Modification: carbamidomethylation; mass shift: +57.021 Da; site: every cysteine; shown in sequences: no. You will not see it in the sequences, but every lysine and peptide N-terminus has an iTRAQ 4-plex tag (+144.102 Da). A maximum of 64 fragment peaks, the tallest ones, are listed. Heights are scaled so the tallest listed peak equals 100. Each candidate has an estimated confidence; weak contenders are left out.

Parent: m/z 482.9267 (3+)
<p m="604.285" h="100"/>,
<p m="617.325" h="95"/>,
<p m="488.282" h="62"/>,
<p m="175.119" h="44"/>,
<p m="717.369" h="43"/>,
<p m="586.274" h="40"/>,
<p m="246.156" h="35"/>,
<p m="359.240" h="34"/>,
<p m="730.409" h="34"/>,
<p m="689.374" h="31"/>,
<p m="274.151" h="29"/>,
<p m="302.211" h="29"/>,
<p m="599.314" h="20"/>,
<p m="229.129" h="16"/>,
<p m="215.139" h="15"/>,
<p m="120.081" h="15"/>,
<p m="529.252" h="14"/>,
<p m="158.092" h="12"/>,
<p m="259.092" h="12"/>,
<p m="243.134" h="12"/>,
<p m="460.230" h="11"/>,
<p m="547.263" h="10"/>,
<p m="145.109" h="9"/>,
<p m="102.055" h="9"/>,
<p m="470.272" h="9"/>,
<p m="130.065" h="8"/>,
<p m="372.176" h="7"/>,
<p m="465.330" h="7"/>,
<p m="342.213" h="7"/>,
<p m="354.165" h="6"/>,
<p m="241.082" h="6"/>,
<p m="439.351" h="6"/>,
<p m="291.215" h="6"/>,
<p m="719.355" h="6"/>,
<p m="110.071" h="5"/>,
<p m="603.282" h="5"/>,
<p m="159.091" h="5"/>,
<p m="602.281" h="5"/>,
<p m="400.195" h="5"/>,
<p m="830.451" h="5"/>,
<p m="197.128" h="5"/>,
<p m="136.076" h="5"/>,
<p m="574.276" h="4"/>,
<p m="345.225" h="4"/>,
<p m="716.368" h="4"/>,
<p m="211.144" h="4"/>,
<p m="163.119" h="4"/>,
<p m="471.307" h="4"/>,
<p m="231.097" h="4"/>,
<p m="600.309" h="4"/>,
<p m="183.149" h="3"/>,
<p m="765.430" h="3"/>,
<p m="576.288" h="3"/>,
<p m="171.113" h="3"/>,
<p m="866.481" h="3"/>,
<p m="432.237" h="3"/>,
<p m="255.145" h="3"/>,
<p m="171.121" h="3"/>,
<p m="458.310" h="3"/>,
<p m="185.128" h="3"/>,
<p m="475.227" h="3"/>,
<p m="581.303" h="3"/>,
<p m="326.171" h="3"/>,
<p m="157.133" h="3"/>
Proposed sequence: EWSGLLEELAR
Confidence: almost certain, 99%
Mods: only the fixed ones
Molecular formula: C62[13C]3H103N16[15N]O20
Calculated monoisotopic mass: 1445.7636 Da
Matched intensity: 82%
Backbone bonds with an ion: 10 of 10
Protein: ATP-dependent 6-phosphofructokinase, platelet type (Pfkp, Q9WUA3)
Taxon: Mus musculus
Assigned peaks: 102.06 -> imm(E) | 145.11 -> tag ion | 157.13 -> int LA-28 | 158.09 -> y1-17 | 159.09 -> imm(W) | 171.11 -> int GL | 175.12 -> y1 | 185.13 -> int LA | 215.14 -> int LE-28 | 229.13 -> y2-17 | 231.10 -> int EE-28 | 241.08 -> int EE-18 | 243.13 -> int LE | 246.16 -> y2 | 259.09 -> int EE | 274.15 -> b1 | 342.21 -> y3-17 | 354.17 -> int LEE-18 | 359.24 -> y3 | 372.18 -> int LEE | 432.24 -> a2 | 460.23 -> b2 | 470.27 -> y4-18 | 488.28 -> y4 | 529.25 -> b3-18 | 547.26 -> b3 | 576.29 -> a4 | 586.27 -> b4-18 | 599.31 -> y5-18 | 604.29 -> b4 | 617.33 -> y5 | 689.37 -> a5 | 717.37 -> b5 | 730.41 -> y6 | 830.45 -> b6

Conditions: The sample derives from Mus musculus. Sample details: material: sperm; itraq mix: Cmtm4 knockout and wild type. Protein digestion was performed with trypsin. Analysis was carried out on Q Exactive.